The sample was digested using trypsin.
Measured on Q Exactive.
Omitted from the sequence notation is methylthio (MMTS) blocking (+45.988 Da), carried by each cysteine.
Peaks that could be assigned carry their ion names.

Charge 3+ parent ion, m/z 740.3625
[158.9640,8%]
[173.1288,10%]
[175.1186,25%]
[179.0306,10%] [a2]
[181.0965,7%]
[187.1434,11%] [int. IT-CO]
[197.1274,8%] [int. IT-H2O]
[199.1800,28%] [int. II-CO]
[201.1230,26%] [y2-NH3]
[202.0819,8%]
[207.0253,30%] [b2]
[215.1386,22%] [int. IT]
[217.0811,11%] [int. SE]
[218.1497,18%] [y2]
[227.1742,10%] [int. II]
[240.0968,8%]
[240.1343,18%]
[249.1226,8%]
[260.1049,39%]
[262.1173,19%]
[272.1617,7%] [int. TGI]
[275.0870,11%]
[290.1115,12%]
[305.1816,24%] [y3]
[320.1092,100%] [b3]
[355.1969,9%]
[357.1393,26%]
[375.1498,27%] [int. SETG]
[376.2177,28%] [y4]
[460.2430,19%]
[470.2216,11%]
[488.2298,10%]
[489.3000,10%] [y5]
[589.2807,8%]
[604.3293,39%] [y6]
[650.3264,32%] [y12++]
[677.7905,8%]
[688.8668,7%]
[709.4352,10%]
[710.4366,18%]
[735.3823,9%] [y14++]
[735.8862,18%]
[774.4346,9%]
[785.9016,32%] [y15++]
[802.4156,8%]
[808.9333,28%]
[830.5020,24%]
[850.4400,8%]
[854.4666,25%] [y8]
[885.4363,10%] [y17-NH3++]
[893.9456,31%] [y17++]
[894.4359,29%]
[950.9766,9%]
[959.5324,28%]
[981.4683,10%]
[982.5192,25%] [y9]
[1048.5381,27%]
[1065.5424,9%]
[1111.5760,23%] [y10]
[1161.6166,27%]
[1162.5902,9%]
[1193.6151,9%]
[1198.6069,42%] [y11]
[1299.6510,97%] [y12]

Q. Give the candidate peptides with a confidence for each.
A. GCIISETGITSEQIHDIASAK, probability 99%

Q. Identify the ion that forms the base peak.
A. m/z 320.1092 is due to b3, that is, the first 3 residues (GCI), charge 1+.

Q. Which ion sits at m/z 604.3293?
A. The annotation at m/z 604.3293 is y6, which stands for the last 6 residues (DIASAK), charge 1+.

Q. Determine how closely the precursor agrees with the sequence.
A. Referenced to the computed m/z of 740.3609, the error is +2.1 ppm.